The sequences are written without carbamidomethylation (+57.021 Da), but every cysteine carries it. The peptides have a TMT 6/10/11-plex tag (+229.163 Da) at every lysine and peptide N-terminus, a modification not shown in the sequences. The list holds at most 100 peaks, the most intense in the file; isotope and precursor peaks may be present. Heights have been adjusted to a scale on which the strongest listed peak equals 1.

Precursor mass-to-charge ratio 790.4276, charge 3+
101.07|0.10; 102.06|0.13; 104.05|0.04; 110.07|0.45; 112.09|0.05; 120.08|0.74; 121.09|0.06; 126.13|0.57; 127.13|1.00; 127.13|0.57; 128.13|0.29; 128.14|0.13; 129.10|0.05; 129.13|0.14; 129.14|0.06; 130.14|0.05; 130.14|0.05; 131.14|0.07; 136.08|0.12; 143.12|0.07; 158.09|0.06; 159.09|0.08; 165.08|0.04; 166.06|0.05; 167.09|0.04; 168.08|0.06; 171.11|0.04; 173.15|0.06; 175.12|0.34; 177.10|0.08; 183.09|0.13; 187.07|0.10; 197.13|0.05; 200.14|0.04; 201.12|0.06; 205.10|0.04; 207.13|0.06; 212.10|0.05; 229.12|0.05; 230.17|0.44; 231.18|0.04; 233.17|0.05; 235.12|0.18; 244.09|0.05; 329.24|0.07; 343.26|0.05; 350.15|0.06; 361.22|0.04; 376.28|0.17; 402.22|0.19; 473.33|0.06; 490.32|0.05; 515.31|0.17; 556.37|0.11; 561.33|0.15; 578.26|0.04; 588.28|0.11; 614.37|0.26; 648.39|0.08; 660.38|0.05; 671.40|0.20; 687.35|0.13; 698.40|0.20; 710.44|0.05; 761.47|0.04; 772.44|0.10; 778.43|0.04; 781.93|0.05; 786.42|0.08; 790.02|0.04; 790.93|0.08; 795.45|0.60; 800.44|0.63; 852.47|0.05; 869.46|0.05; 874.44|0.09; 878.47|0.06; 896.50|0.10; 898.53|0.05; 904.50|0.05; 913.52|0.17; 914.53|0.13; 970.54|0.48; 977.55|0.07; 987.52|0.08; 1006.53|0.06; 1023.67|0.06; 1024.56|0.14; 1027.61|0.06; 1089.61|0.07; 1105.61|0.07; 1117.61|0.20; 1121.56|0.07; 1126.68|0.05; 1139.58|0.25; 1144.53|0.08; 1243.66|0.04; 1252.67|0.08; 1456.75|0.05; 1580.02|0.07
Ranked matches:
  GDLVGELGFIDQTPHSLSVR, very high
PTMs: only the fixed ones
Monoisotopic mass: 2368.2590 Da
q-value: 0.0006
From protein: Cyclic nucleotide-binding domain-containing protein (hoxI, Q79IN9)
Position in protein: 85-104
Taxon: Cupriavidus necator
Order not shown by the fragments: G1-D2, S16-L17, S18-V19
Peak annotations:
127.13 tag reporter
120.08 F immonium
800.44 b6
795.45 y7
126.13 tag reporter
127.13 tag reporter
970.54 b8
110.07 H immonium
230.17 whole tag
175.12 y1
128.13 tag reporter
614.37 b4
1139.58 y10
671.40 b5
698.40 y6
1117.61 b9
402.22 b2
235.12 internal-PH
913.52 b7
515.31 b3
561.33 y5
129.13 tag reporter
1024.56 y9
914.53 b7 isotope
128.14 tag reporter
102.06 E immonium
896.50 y8
187.07 internal-GE
772.44 a6
101.07 Q immonium
177.10 internal-GF-CO
1252.67 y11
131.14 tag reporter
143.12 internal-LG-CO
1089.61 a9
158.09 y1-NH3
121.09 F immonium isotope
201.12 internal-SL
129.14 tag reporter
207.13 internal-PH-CO
112.09 R-NH3 immonium
244.09 internal-DQ
229.12 internal-DL
130.14 tag reporter
130.14 tag reporter
205.10 internal-GF
171.11 internal-LG
361.22 y3
778.43 y7-NH3
231.18 whole tag isotope

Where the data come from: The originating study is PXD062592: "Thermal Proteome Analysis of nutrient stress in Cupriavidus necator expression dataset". Source organism: Cupriavidus necator H16. The sample: strain: H16; material: cells. Cleaved with trypsin. Run on Q Exactive. These are deconvoluted peaks, so an ion of higher charge, the precursor included, can appear at its 1+ m/z.